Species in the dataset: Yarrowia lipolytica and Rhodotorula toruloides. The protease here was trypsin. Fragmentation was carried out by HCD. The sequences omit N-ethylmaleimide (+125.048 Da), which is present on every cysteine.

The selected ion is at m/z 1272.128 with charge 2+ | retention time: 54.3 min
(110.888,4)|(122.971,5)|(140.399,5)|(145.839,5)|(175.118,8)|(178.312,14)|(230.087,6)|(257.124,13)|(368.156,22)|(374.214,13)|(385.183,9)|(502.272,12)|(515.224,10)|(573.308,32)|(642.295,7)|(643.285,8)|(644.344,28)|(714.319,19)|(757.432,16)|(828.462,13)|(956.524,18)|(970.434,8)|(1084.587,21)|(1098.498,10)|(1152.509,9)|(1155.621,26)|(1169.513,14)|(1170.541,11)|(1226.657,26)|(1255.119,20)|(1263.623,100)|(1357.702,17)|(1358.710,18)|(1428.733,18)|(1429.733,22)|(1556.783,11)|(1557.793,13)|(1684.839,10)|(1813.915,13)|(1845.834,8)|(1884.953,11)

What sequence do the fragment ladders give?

Precursor m/z 1272.128, charge 2+, neutral mass 2542.241 Da.

y ions, from the C-terminus, starting at water plus a proton (19.018):
y1 175.118: +156.100 = R
y3 374.214: +199.096 = a gap that may be A + Q (this step gives no order)
y4 502.272: +128.058 = Q
y5 573.308: +71.036 = A
y6 644.344: +71.036 = A
y7 757.432: +113.088 = L/I
y8 828.462: +71.030 = A
y9 956.524: +128.062 = Q
y10 1084.587: +128.063 = Q
y11 1155.621: +71.034 = A
y12 1226.657: +71.036 = A
y13 1357.702: +131.045 = M
y14 1428.733: +71.031 = A
y15 1556.783: +128.050 = Q
y16 1684.839: +128.056 = Q
Going from the last y ion to the whole peptide (MH+): 858.41 = an unassigned stretch

b fragments, read from the N-terminus, starting with one proton (1.007):
b2 257.124: +256.117 = possibly Q + Q
b3 385.183: +128.059 = Q

b 385.183 plus y 1684.839 differs from the neutral mass plus two protons by 474.23 = an unassigned stretch

What the steps support is <gap 256.117>Q<gap 474.23>QQAMAAQQALAAQ<gap 199.096>R; they leave the rest open. L is written for L/I.

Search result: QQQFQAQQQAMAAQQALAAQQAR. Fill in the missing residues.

256.117 Da is QQ, whose residues add up to 256.117.
474.23 Da is FQAQ, whose residues add up to 474.223.
199.096 Da is QA, whose residues add up to 199.096.
Total: 2542.246 Da calculated, 2542.241 Da from the precursor.

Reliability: high
Labelled peaks: parent-NH3++ at 1263.623 | y5 at 573.308 | y6 at 644.344 | y11 at 1155.621 | y12 at 1226.657 | y14 iso1 at 1429.733 | b3-NH3 at 368.156 | y10 at 1084.587 | b6-NH3 at 714.319 | y9 at 956.524 | y14 at 1428.733 | y13 iso1 at 1358.710 | y13 at 1357.702 | y7 at 757.432 | b10-NH3 at 1169.513 | y15 iso1 at 1557.793 | y8 at 828.462 | b2 at 257.124 | y3 at 374.214 | y4 at 502.272 | y15 at 1556.783 | b4-NH3 at 515.224 | b9-NH3 at 1098.498 | y16 at 1684.839 | b3 at 385.183 | b8-NH3 at 970.434 | b5-NH3 at 643.285 | y1 at 175.118 | b5-H2O at 642.295